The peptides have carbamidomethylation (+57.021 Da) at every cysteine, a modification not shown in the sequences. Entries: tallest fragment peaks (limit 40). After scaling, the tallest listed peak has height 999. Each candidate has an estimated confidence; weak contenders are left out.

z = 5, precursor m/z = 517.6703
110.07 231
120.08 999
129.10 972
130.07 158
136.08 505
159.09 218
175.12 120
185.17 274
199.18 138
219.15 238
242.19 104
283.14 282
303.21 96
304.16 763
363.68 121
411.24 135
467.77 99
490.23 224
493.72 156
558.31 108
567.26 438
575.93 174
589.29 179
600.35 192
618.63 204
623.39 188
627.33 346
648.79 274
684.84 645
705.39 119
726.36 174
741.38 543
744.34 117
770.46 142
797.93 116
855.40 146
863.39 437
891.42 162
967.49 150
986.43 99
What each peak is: 110.07 (imm H) | 120.08 (imm F) | 129.10 (y1-H2O) | 136.08 (imm Y) | 159.09 (imm W) | 219.15 (a2) | 303.21 (y2) | 600.35 (y5-H2O) | 627.33 (y11++) | 684.84 (y12++) | 705.39 (y6) | 741.38 (y13++) | 797.93 (y14++) | 967.49 (y8)
Potential peptides: {"VFVHYTGWLLDGTKFDSSLDRK": 0.90}
Chemical formula: C120H178N30O34
Calculated mass: 2583.3122 Da
Error: +1.1 ppm
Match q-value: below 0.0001
Protein: Peptidyl-prolyl cis-trans isomerase FKBP4 (Fkbp4, P30416)
Residues: 53-74
Probable second peptide in the scan: VLKPGGAFYFMEHVADER (4+, m/z 517.26): 175.12 (y1) | 304.16 (y2) | 490.23 (y4) | 589.29 (y5) | 623.39 (b7) | 726.36 (y6) | 770.46 (b8) | 855.40 (y7) | 986.43 (y8)

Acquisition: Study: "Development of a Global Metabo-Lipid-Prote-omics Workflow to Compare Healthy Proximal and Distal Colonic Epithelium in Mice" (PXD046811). In terms of species, the sample is from Mus musculus. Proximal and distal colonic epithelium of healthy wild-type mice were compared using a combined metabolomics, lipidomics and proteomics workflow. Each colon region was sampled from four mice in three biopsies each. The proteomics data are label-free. Experimental condition: genotype: wild type; health: healthy. Protease for the digest: trypsin. Spectra from Q Exactive HF-X, fragmentation method HCD.